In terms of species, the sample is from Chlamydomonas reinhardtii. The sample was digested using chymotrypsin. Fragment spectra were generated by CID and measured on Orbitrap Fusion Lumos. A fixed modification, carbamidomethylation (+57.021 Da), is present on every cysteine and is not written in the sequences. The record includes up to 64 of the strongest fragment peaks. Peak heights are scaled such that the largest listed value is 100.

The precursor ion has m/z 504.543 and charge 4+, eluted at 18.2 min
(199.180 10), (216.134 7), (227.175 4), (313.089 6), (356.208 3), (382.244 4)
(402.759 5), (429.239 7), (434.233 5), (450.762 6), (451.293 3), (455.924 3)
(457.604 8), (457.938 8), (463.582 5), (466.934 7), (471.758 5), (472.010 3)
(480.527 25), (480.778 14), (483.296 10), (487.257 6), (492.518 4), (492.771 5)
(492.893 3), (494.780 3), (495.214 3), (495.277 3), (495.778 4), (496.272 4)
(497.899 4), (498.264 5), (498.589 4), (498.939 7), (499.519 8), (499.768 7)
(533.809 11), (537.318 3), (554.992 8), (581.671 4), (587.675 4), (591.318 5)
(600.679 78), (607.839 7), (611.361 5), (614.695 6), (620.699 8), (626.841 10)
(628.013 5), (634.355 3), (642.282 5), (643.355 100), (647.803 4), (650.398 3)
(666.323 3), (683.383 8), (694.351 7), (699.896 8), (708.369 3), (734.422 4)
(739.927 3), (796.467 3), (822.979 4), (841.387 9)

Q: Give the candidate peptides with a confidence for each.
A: SKHAIIIADKRLGGAQTVH
Reliability: 0.99

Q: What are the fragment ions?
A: 216.134 (b(2)), 356.208 (y(10)³⁺), 382.244 (b(7)²⁺), 450.762 (y(17)⁴⁺), 455.924 (y(13)³⁺), 533.809 (y(10)²⁺), 537.318 (b(5)), 554.992 (y(16)³⁺), 587.675 (b(17)³⁺), 591.318 (y(11)²⁺), 600.679 (y(17)³⁺), 620.699 (b(18)³⁺), 626.841 (y(12)²⁺), 650.398 (b(6)), 683.383 (y(13)²⁺), 739.927 (y(14)²⁺), 796.467 (y(15)²⁺), 822.979 (y(16)-H2O²⁺)